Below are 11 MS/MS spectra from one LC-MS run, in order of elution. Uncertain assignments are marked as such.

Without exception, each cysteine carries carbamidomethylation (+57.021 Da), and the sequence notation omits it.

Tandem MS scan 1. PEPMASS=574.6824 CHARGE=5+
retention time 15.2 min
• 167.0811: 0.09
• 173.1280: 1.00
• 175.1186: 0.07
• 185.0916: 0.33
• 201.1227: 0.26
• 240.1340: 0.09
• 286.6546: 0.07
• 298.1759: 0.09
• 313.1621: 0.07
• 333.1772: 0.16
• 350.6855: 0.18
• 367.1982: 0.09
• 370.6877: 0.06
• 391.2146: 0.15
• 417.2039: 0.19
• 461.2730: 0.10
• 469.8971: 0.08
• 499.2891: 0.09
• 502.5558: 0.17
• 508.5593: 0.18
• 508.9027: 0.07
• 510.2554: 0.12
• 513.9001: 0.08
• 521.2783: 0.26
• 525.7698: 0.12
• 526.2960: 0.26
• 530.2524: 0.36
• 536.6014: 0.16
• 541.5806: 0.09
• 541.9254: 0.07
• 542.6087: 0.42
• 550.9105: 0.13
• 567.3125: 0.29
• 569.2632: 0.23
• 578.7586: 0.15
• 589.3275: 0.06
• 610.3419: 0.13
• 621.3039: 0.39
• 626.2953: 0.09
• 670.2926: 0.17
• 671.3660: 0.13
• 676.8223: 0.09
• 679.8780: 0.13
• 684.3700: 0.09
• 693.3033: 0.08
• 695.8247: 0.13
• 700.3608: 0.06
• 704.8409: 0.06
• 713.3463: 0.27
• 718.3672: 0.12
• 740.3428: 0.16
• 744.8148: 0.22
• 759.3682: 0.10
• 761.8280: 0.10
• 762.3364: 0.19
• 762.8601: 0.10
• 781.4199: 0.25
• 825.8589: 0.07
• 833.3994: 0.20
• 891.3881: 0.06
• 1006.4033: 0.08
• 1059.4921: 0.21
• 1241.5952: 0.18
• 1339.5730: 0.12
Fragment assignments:
y7	684.3700
y8 +P	781.4199
y8 2+	391.2146
y11 2+ +AAK	526.2960
y13 2+ +PA	610.3419
b9	1059.4921
b13 2+	693.3033
b14 2+ +H	761.8280
b15 2+ +Q	825.8589
b15 3+	550.9105
b3-H3PO4	313.1621
b10-H2O 2+	578.7586
Best hit: RSS[Phospho]PSNRPPDGPGHQPAAAKPPSPAQGK
Assignment confidence: 65%
Lower-ranked matches: RS[Phospho]SPSNRPPDGPGHQPAAAKPPSPAQGK, 15%; RSSPS[Phospho]NRPPDGPGHQPAAAKPPSPAQGK, 5%
Observed mass: 2868.376 Da

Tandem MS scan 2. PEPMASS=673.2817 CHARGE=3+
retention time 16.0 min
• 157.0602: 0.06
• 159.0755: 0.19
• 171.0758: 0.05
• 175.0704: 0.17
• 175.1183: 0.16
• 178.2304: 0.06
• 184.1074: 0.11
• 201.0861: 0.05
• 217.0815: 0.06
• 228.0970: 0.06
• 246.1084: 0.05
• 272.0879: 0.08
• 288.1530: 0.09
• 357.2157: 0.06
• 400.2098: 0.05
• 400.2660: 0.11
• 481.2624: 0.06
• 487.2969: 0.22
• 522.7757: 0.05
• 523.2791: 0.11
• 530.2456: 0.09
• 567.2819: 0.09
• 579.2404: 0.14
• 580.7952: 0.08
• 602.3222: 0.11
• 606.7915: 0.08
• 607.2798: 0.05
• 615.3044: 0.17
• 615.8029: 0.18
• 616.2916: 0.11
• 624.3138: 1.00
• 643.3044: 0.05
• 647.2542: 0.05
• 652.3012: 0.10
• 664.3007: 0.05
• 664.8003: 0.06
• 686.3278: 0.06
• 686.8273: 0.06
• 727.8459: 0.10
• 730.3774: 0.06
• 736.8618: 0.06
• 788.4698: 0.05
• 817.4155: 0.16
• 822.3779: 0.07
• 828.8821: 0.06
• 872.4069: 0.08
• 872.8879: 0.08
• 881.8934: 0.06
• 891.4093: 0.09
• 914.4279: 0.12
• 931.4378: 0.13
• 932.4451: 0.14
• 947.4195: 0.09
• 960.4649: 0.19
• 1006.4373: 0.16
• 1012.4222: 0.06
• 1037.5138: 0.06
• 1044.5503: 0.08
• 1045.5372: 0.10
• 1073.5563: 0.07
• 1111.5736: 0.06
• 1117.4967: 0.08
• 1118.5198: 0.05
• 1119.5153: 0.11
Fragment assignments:
y1 +R	175.1183
y3 +PK	400.2660
y4 +S	487.2969
y5 +D	602.3222
y6 +Q	730.3774
y7 +S	817.4155
y9 +LN	1044.5503
y9 2+	522.7757
b2 +SA	159.0755
b3 +S	246.1084
y7-H2O 2+	400.2098
y8-NH3	914.4279
y11-NH3 2+	643.3044
y12-H3PO4 2+	686.3278
y13-H3PO4 2+	736.8618
b3-H2O	228.0970
y12-H3PO4 2+ isotope	686.8273
Best hit: SASSDTS[Phospho]EELNSQDSPKR
Assignment confidence: 90%
Calculated mass: 2016.8273 Da | Protein match: Na(+)/H(+) exchange regulatory cofactor NHE-RF1 (Nherf1, P70441) | Observed mass: 2016.823 Da | Stretches of unproven order: S1-A2, S4-E9, L10-N11, P16-K17

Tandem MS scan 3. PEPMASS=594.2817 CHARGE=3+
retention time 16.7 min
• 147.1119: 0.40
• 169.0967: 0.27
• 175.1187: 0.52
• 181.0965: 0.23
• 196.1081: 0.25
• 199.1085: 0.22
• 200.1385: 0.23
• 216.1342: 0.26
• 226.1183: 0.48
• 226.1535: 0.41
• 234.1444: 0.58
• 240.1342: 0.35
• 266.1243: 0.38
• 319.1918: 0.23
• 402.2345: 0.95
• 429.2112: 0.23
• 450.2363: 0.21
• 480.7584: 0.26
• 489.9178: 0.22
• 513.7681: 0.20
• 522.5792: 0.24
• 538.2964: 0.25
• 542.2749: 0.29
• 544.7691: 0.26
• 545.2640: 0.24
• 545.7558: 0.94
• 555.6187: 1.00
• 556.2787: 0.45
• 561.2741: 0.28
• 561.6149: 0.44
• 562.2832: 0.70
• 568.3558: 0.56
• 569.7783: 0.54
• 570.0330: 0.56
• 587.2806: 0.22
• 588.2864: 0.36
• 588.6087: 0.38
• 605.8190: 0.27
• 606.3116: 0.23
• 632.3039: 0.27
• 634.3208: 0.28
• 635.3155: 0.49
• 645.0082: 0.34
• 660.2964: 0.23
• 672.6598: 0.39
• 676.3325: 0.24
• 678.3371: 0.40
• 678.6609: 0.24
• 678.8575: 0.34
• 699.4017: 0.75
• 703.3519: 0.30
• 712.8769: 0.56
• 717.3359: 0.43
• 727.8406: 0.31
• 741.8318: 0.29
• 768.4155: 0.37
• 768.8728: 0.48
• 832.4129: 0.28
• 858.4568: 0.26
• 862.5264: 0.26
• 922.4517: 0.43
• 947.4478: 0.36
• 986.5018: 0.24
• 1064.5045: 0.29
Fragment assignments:
y1 +K	147.1119
y2 +S	234.1444
y4 +PA	402.2345
y7 +PSL	699.4017
y10 +PTS[Phospho]	1064.5045
b2 +KA	200.1385
b5 +GGD	429.2112
b7 +CK	717.3359
y2-H2O	216.1342
y8-H3PO4	768.4155
b3-NH3	240.1342
b16-H3PO4 2+	768.8728
prec-H3PO4 3+	561.6149
prec-H2O 3+	588.2864
prec-NH3 3+	588.6087
Best hit: KAGGDCKPTS[Phospho]PSLPASK
Assignment confidence: 95%
Calculated mass: 1779.8227 Da | Observed mass: 1779.823 Da | Stretches of unproven order: K1-A2, G3-D5, C6-K7, P8-S10, P11-L13, P14-A15

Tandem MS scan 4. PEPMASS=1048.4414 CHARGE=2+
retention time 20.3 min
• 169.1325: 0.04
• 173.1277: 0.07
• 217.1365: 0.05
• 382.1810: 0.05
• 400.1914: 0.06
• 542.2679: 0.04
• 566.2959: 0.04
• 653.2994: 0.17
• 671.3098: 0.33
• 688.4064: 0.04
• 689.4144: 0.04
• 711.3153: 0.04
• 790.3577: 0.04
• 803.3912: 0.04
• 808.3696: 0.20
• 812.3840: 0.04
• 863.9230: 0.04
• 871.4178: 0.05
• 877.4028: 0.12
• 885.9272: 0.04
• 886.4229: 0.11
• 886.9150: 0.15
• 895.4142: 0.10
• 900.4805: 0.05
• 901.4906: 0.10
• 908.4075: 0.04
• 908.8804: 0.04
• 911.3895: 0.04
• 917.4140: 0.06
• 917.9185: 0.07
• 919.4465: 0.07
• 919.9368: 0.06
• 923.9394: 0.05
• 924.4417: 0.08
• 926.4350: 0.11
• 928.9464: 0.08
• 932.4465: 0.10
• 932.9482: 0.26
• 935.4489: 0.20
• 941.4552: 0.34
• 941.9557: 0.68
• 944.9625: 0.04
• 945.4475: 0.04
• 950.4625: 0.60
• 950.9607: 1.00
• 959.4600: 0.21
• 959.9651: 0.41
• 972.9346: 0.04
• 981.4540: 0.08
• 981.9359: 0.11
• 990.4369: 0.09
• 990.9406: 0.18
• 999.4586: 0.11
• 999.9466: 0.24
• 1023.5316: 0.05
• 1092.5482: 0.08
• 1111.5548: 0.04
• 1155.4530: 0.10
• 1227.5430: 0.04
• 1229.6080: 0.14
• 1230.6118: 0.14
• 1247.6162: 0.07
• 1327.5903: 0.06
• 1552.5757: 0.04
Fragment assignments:
y7	711.3153
y8 +P	808.3696
y12	1327.5903
b3 +ENR	400.1914
y8-H2O	790.3577
y9-H3PO4	877.4028
y12-H3PO4	1229.6080
b3-H2O	382.1810
b6-H3PO4	671.3098
b9-H3PO4	1023.5316
prec-H3PO4 2+	999.4586
y12-H3PO4 isotope	1230.6118
Best hit: ENRTST[Phospho]PVRS[Phospho]PGGSTMMK
Assignment confidence: 50%
Lower-ranked matches: ENRT[Phospho]STPVRS[Phospho]PGGSTMMK, 20%; ENRTS[Phospho]TPVRS[Phospho]PGGSTMMK, 15%
Protein match: Paralemmin-1 (Palm, Q9Z0P4) | Observed mass: 2094.868 Da

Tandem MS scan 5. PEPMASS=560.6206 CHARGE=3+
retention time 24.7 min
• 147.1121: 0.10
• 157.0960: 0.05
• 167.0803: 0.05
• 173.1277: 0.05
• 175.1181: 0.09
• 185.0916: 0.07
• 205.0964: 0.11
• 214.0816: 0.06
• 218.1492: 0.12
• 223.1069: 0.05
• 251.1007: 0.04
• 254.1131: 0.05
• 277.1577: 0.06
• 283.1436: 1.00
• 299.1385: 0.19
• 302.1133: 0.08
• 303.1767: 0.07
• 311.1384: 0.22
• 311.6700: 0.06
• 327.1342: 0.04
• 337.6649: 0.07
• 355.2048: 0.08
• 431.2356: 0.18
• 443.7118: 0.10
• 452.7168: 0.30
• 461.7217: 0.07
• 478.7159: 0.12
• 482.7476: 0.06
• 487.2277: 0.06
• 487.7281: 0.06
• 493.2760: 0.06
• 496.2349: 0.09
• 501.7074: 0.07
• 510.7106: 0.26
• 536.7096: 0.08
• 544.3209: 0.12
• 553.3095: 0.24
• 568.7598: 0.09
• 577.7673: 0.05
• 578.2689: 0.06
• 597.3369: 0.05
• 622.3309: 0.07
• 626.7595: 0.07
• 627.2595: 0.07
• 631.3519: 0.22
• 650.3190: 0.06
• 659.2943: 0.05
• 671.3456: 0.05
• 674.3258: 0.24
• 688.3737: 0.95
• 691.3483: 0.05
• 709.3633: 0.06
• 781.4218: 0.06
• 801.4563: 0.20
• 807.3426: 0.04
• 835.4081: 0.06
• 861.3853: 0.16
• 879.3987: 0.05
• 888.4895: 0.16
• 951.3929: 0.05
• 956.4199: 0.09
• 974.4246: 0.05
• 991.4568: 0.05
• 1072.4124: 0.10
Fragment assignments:
y1 +R	175.1181
y2 +Q	303.1767
y3 +Q	431.2356
y4 +L	544.3209
y5 +S	631.3519
y6 +G	688.3737
y7 +L	801.4563
y8 +S	888.4895
y9 2+ +P	493.2760
b8	879.3987
y6-NH3	671.3456
b6-H3PO4	597.3369
b8-H3PO4	781.4218
b8-H2O	861.3853
Best hit: KKS[Phospho]PSSPSLGSLQQR
Assignment confidence: 50%
Lower-ranked matches: KKSPSS[Phospho]PSLGSLQQR, 35%; KKSPS[Phospho]SPSLGSLQQR, 15%
Protein match: CAP-Gly domain-containing linker protein 3 (Clip3, B9EHT4) | Observed mass: 1678.840 Da

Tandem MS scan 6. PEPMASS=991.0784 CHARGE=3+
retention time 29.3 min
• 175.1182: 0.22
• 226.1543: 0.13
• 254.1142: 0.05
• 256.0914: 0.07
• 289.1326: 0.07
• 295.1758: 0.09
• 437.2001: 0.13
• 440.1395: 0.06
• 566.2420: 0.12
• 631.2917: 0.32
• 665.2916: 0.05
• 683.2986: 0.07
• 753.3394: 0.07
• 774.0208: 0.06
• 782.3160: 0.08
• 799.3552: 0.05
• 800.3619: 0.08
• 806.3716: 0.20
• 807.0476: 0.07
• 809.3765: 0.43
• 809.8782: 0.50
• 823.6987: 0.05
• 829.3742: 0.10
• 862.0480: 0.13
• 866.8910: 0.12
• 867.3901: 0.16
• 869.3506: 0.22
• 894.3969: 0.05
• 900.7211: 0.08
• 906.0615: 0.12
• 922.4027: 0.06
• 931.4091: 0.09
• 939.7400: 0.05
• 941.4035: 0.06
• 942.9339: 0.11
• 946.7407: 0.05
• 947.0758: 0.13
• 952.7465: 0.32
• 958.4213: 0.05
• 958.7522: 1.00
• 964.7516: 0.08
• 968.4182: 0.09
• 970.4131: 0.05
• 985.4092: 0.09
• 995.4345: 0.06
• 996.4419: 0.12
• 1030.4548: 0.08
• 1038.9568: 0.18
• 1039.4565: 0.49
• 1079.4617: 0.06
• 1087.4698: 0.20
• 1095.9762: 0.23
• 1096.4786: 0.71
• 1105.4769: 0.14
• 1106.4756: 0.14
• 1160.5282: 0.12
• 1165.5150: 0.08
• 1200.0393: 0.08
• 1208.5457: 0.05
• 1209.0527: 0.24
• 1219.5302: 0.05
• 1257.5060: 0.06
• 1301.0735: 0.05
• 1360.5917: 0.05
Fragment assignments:
y1 +R	175.1182
y3 +MM	437.2001
y4 +E	566.2420
y6 +SE	782.3160
y7 +S	869.3506
y8 +V	968.4182
y9 +H	1105.4769
y10 2+ +R	631.2917
y13 2+ +LQD	809.3765
y14 2+ +D	866.8910
y15 2+ +E	931.4091
y16 2+ +Q	995.4345
y17 2+ +S	1038.9568
y18 2+ +N	1095.9762
y20 2+ +PK	1208.5457
y2-NH3	289.1326
y9-H2O	1087.4698
y15-H2O 2+	922.4027
y20-NH3 2+	1200.0393
b3-H2O	256.0914
b7-H3PO4	683.2986
prec-H3PO4 3+	958.4213
prec-NH3 3+	985.4092
y13 2+ isotope	809.8782
y14 2+ isotope	867.3901
y9 isotope	1106.4756
Best hit: GTDDS[Phospho]PKNSQEDLQDRHVSSEEMMR
Assignment confidence: 80%
Lower-ranked matches: GT[Phospho]DDSPKNSQEDLQDRHVSSEEMMR, 20%
Observed mass: 2970.213 Da

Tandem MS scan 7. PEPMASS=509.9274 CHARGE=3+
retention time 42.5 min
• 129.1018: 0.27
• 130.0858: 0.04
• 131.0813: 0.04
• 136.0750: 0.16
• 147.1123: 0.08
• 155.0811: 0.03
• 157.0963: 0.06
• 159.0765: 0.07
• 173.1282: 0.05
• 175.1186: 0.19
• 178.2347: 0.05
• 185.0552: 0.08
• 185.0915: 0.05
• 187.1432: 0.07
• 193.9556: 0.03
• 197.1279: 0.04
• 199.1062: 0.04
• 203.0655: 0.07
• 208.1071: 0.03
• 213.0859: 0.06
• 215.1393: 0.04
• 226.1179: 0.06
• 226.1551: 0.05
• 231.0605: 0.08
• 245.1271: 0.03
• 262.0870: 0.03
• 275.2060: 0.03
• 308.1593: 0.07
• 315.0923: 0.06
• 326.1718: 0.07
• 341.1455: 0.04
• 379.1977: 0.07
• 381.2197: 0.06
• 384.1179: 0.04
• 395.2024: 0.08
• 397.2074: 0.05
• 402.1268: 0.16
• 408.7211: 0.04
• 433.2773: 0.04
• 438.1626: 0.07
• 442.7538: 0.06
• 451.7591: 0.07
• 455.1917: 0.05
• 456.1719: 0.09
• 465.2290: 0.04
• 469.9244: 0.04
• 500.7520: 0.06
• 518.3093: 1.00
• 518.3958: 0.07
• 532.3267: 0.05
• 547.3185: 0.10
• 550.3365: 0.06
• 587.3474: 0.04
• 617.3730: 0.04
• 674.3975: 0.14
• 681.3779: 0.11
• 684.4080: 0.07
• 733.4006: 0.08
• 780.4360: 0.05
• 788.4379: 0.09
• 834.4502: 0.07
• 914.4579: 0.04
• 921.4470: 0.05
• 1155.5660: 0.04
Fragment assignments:
y1 +K	147.1123
y2 +K	275.2060
y4 +QF	550.3365
y5 +M	681.3779
y6 +V	780.4360
y9 +TCN	1155.5660
b2 +TG	159.0765
y1-H2O	129.1018
y1-NH3	130.0858
y4-H2O	532.3267
a2	131.0813
Best hit: TGTLTCNVMQFKK
Assignment confidence: 90%
Calculated mass: 1526.7585 Da | Protein match: Phospholipid-transporting ATPase IA (Atp8a1, P70704) | Observed mass: 1526.760 Da | Stretches of unproven order: T1-G2, T3-L4, T5-N7, Q10-F11

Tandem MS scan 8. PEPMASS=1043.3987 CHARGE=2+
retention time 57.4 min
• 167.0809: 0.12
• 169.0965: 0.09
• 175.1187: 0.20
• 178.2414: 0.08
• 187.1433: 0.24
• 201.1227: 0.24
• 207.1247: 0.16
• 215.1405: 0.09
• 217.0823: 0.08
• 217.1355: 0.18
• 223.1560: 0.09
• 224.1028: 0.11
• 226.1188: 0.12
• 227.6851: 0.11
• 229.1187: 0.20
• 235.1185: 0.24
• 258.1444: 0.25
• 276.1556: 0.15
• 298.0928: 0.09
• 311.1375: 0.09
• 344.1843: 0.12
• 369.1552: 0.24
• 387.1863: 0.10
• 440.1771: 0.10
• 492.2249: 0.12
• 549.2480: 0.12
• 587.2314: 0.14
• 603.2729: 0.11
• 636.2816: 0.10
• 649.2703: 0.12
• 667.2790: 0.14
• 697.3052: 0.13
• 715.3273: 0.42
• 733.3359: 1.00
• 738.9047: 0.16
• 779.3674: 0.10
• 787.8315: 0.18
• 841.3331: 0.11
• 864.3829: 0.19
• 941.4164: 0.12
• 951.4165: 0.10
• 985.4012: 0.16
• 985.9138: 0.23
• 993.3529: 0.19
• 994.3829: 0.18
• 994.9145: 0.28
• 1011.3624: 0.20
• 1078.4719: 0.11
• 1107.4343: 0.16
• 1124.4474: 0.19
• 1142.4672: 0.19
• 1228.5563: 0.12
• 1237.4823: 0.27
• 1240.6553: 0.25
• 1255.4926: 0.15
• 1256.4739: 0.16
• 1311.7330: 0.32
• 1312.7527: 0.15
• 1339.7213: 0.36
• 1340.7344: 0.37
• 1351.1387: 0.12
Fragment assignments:
y2 +EK	276.1556
y4 +SE	492.2249
y5 +G	549.2480
y6 +S	636.2816
y7 +P	733.3359
y8 +M	864.3829
b6	667.2790
y2-H2O	258.1444
y3-H2O	387.1863
y7-H2O	715.3273
b6-H2O	649.2703
b9-H3PO4	1011.3624
b10-H3PO4	1124.4474
b11-H3PO4	1255.4926
PSGSEE internal	587.2314
Best hit: [Gln->pyro-Glu]-QSSFPHCS[Phospho]DLMPSGSEEK
Assignment confidence: 80%
Observed mass: 2084.783 Da

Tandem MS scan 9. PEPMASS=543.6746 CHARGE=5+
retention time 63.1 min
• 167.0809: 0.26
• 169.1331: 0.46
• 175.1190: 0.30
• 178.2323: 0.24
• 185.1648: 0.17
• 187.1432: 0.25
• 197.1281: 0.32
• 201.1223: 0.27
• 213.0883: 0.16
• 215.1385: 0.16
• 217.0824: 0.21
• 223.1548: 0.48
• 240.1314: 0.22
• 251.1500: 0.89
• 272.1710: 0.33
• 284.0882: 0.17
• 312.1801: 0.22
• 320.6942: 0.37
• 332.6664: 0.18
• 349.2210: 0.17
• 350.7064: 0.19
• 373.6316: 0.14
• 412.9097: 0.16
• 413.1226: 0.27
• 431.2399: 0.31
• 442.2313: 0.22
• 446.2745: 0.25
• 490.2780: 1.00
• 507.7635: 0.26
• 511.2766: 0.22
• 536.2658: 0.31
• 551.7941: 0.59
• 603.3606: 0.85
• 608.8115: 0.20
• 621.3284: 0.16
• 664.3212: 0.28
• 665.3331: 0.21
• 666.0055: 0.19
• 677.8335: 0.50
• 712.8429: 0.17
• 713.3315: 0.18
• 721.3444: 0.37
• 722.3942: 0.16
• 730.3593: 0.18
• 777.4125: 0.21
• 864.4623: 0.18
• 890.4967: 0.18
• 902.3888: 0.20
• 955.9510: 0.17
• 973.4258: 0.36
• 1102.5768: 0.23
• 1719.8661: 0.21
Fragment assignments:
y1 +R	175.1190
y2 +H	312.1801
y4 +SH	536.2658
y5 +Q	664.3212
y5 2+	332.6664
y6 +L	777.4125
y7 +L	890.4967
y9 +PD	1102.5768
y9 2+	551.7941
y10 2+ +N	608.8115
b2 +HI	251.1500
b5 +PAA	490.2780
b6 +L	603.3606
b7 2+ +P	350.7064
y13-H3PO4 2+	730.3593
a2	223.1548
PV-CO internal	169.1331
TL-CO internal	187.1432
PV internal	197.1281
PD internal	213.0883
TL internal	215.1385
PVSGT internal	442.2313
Best hit: HIPAALPVSGTLS[Phospho]SSNPDLLQSHHR
Assignment confidence: 45%
Lower-ranked matches: HIPAALPVSGTLSS[Phospho]SNPDLLQSHHR, 25%; HIPAALPVSGTLSSS[Phospho]NPDLLQSHHR, 10%; HIPAALPVS[Phospho]GTLSSSNPDLLQSHHR, 10%
Protein match: Rap guanine nucleotide exchange factor 2 (Rapgef2, Q8CHG7) | Observed mass: 2713.337 Da

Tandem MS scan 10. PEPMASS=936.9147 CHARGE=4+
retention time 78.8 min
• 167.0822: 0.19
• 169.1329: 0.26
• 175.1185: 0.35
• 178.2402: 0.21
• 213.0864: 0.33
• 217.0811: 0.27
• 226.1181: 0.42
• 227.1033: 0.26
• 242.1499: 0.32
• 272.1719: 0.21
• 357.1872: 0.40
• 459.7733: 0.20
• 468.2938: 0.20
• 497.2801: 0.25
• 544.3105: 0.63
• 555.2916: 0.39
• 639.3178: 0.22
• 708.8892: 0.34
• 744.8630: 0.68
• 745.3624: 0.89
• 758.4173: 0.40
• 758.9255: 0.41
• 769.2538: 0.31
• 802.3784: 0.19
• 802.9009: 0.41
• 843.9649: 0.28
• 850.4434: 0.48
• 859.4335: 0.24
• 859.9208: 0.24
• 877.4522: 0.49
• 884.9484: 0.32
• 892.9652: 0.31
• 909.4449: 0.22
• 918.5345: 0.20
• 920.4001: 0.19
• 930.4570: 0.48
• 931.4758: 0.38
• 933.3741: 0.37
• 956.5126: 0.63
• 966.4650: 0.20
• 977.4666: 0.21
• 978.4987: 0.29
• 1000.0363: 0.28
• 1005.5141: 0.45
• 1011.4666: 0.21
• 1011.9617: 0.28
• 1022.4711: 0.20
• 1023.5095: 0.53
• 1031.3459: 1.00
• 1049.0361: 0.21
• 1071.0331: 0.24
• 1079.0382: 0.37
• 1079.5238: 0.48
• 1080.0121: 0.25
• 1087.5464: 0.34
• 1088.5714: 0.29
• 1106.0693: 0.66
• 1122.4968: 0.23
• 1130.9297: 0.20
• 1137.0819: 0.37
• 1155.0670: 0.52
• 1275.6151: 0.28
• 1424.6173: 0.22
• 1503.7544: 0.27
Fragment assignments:
y1 +R	175.1185
y2 +P	272.1719
y4 +PV	468.2938
y9 2+	544.3105
y12 2+ +ETV	708.8892
y13 2+ +V	758.4173
b7	769.2538
b9 +FD	1031.3459
y15-H3PO4 2+	850.4434
y16-H3PO4 2+	930.4570
y18-H3PO4 2+	1023.5095
y19-H3PO4 2+	1087.5464
b9-H3PO4	933.3741
y13 2+ isotope	758.9255
Best hit: RGS[Phospho]DASDFDISEIQSVCS[Phospho]DVETVPQTHRPVPR
Assignment confidence: 55%
Lower-ranked matches: RGSDAS[Phospho]DFDISEIQSVCS[Phospho]DVETVPQTHRPVPR, 25%
Protein match: Dystonin (Dst, Q91ZU6) | Observed mass: 3743.630 Da

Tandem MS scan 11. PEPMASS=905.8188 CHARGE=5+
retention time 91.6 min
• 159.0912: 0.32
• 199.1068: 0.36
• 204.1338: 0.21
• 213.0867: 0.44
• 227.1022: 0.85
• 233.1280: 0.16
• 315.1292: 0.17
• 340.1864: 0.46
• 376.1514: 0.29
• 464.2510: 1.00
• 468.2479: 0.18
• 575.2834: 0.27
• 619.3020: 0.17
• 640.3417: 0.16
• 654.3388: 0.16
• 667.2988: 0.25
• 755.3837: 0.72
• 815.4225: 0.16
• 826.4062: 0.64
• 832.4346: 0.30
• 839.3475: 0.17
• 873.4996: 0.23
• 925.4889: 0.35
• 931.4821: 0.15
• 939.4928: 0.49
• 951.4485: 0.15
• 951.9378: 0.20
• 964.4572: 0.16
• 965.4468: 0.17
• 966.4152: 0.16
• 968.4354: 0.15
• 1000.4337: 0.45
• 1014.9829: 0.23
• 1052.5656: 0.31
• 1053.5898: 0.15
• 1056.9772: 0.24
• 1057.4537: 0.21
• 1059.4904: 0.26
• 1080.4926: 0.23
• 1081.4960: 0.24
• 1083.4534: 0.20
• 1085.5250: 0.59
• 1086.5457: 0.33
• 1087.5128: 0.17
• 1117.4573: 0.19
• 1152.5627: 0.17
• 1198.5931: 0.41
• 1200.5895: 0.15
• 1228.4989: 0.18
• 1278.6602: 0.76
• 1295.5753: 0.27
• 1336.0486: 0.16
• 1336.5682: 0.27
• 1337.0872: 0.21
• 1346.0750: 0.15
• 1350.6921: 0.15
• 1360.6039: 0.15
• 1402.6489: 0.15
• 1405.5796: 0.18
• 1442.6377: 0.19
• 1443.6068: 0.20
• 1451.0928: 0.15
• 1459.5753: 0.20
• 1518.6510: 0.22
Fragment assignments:
y2 +GK	204.1338
y4 +PY	464.2510
y7 +AYQ	826.4062
y8 +I	939.4928
y9 +I	1052.5656
y11 +PE	1278.6602
b11	1295.5753
b12 +F	1442.6377
y5-NH3	575.2834
PEI internal	340.1864
Best hit: ITDFGMCKENVFPGSTTRTFCGTPDY[Phospho]IAPEIIAYQPYGK
Assignment confidence: 20%
Lower-ranked matches: ITDFGMCKENVFPGSTTRTFCGT[Phospho]PDYIAPEIIAYQPYGK, 15%; ITDFGMCKENVFPGS[Phospho]TTRTFCGTPDYIAPEIIAYQPYGK, 10%
Observed mass: 4524.058 Da
Probable second peptide in the scan: ADQELMTYSHDNIICGITSVSFSK (3+, m/z 906.09): b3 315.1292, y4 468.2479, y10 1085.5250, b13 1518.6510

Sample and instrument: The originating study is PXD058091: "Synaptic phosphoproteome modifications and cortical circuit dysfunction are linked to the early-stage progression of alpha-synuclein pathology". Taxon: Mus musculus. Recorded for this sample: strain: C57; material: sensorimotor cortex homogenate; treatment: alpha-synuclein preformed fibrils; time: 3 months post-injection; extract: phosphopeptide enrichment (PolyMAC). Protein cleavage by trypsin. These are HCD spectra acquired on Orbitrap Fusion Lumos.